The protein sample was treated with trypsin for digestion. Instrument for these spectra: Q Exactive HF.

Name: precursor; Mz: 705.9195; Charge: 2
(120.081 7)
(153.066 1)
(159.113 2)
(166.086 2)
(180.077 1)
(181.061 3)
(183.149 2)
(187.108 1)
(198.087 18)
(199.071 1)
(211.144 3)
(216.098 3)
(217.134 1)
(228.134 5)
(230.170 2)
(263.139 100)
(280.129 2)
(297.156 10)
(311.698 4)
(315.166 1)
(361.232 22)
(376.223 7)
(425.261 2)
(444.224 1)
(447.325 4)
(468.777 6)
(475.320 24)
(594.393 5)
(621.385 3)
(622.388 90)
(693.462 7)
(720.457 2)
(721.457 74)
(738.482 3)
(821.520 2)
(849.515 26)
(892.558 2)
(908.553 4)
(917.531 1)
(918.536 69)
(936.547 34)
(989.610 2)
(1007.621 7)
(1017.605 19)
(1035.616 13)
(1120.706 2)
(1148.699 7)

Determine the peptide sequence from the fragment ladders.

The precursor is at m/z 705.9195, its charge is 2+, and its neutral mass is 1409.824 Da.

Reading from the C-terminal end, the y series starts at water plus a proton (19.018):
y1 166.086: +147.068 = F
y2 263.139: +97.053 = P
y3 376.223: +113.084 = L/I
Interval from the last y ion to the full peptide (MH+): 1034.61 = an open gap

b ions: N-terminus first, starting mass one proton (1.007):
b2 475.320: +474.313 = a gap, perhaps A + V, or G + L/I, after taking off the terminal +304.21
b3 622.388: +147.068 = F
b4 721.457: +99.069 = V
b5 849.515: +128.058 = Q
b6 936.547: +87.032 = S
b7 1035.616: +99.069 = V
b8 1148.699: +113.083 = L/I
Mass difference, last b ion to MH+ minus H2O: 244.12 = a gap, perhaps F + P, or L/I + M

These singly charged ions give only part of the sequence: [474.313 Da]FVQSVLPF. Mass does not tell L from I, so L stands for either.

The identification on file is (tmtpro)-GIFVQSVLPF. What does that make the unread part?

The gap of 474.313 is (tmtpro)-GI, calculated 474.313.
Total: 1409.824 Da calculated, 1409.824 Da from the precursor.

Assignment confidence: confident
Interpreted peaks:
y2 263.139
b3 622.388
b4 721.457
b6-H2O 918.536
b6 936.547
b5 849.515
b2 475.320
b7-H2O 1017.605
internal QS-H2O 198.087
b7 1035.616
internal VQS-H2O 297.156
imm. F 120.081
a4 693.462
y3 376.223
a7 1007.621
b8 1148.699
a3 594.393
internal VQ 228.134
a2 447.325
a6 908.553
internal LP 211.144
internal QS 216.098
internal LP-CO 183.149
a5 821.520
internal SV-CO 159.113
y1 166.086
a8 1120.706
internal VQS 315.166
internal SV 187.108